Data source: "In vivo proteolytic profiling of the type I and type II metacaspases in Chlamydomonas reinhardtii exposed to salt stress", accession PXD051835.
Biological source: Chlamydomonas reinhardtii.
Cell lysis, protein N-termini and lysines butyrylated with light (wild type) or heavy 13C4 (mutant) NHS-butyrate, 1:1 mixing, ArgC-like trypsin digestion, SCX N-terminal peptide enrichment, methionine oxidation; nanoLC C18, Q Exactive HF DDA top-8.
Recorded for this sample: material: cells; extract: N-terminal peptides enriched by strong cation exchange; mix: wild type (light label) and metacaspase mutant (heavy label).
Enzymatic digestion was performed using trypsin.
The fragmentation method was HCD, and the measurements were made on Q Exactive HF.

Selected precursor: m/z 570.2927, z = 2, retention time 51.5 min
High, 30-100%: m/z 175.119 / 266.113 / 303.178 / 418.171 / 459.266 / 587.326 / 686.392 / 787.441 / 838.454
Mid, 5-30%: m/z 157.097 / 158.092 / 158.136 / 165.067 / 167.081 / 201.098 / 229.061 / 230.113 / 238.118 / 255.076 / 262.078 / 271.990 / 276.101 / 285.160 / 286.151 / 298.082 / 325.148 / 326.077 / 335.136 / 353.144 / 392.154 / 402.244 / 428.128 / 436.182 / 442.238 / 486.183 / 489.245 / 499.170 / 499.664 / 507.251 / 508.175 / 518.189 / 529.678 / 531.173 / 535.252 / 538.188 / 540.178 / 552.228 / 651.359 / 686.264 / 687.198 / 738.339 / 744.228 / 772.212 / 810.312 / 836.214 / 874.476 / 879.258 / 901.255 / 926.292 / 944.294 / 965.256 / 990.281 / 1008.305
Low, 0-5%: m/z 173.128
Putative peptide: [Gln->pyro-Glu]-QGPSTVQGVQR, probability 99%
Formula: C47H78N16O17; Calculated monoisotopic mass: 1138.5731 Da; Matched intensity: 56%; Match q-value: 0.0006
Ion assignments: int GV = 157.097; y(1)-NH3 = 158.092; y(1) = 175.119; a(3) = 238.118; b(3) = 266.113; y(2)-NH3 = 286.151; y(2) = 303.178; a(4) = 325.148; b(4)-H2O = 335.136; b(4) = 353.144; y(3) = 402.244; b(5)-H2O = 436.182; y(4)-NH3 = 442.238; y(4) = 459.266; b(6)-H2O = 535.252; y(5) = 587.326; y(6) = 686.392; b(8) = 738.339; y(7) = 787.441; y(8) = 874.476